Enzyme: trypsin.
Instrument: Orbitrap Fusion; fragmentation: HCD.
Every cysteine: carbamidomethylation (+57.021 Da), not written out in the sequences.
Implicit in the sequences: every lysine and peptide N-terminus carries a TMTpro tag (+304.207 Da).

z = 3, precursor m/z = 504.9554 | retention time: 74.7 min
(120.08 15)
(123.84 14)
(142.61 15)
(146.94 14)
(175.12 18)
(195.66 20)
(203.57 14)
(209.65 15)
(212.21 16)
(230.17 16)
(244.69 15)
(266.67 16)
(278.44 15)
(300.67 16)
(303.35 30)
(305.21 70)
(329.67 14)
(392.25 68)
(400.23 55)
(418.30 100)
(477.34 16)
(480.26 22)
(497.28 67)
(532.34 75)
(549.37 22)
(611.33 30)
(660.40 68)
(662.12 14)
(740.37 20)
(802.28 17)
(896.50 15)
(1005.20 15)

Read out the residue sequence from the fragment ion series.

For precursor m/z 504.9554 and charge 3+: neutral mass 1511.844 Da.

y series, C-terminal residue first, counted from water plus a proton (19.018):
y1 175.12: +156.10 = R
y3 400.23: +225.11 = possibly P + Q
y4 497.28: +97.05 = P
y5 611.33: +114.05 = N
y6 740.37: +129.04 = E
What is left from the last y ion to MH+: 772.48 = a gap of unknown composition

Reading the b ions from the N-terminus, with a proton (1.007) as the start:
b1 418.30: +417.29 = L/I with the terminal +304.21
b2 532.34: +114.04 = N
b3 660.40: +128.06 = Q

Across the two ladders, b 660.40 to the complement of y 740.37: 113.09 = L/I

These singly charged ions give only part of the sequence: LNQLENP[gap 225.11]R. Any L could be I.

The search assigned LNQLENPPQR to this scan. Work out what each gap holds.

225.11: PQ, 225.111 by calculation
Whole peptide: calculated 1511.838 Da, measured 1511.844.

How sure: 99%
Annotation: 175.12 (y1) | 305.21 (intact tag) | 400.23 (y3) | 418.30 (b1) | 480.26 (y4-NH3) | 497.28 (y4) | 532.34 (b2) | 611.33 (y5) | 660.40 (b3) | 740.37 (y6)